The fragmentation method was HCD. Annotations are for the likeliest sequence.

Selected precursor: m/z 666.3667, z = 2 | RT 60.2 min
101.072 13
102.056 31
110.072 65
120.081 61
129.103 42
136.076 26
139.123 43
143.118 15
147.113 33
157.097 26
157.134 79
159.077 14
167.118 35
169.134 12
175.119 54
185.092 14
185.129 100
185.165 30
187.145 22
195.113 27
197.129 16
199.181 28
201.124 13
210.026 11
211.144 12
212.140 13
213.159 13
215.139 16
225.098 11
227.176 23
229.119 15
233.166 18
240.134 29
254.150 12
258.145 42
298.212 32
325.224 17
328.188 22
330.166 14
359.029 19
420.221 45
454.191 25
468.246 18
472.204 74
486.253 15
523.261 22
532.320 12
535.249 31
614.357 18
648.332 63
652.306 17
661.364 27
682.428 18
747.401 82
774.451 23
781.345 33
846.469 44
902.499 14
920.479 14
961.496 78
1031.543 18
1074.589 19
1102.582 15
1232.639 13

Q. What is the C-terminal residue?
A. Arginine (R)

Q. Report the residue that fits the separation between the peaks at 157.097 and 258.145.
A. Taking the difference yields 101.048, in agreement with threonine (T), residue mass 101.048.

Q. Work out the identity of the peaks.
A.
y1 +R	175.12
y4 +SSA	420.22
y5 +D	535.25
y6 +L	648.33
y7 +V	747.40
y8 +V	846.47
y9 +D	961.50
y10 +L	1074.59
y12 +GT	1232.64
b2 +VG	157.10
b3 +T	258.15
b5 +LD	486.25
b3-18	240.13
b5-18	468.25
a2	129.10
int LDV	328.19
int TLD	330.17

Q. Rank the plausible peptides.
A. {"VGTLDVVLDSSAR": "strong, 90%"}

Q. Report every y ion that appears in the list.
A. y1, y4, y5, y6, y7, y8, y9, y10 and y12.

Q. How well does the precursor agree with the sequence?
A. The error is +7.2 ppm, given a calculated m/z of 666.3619.

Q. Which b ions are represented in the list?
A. b2, b3 and b5.

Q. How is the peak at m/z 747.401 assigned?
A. mz=747.401; ion=y7; description=the last 7 residues (VLDSSAR), charge 1+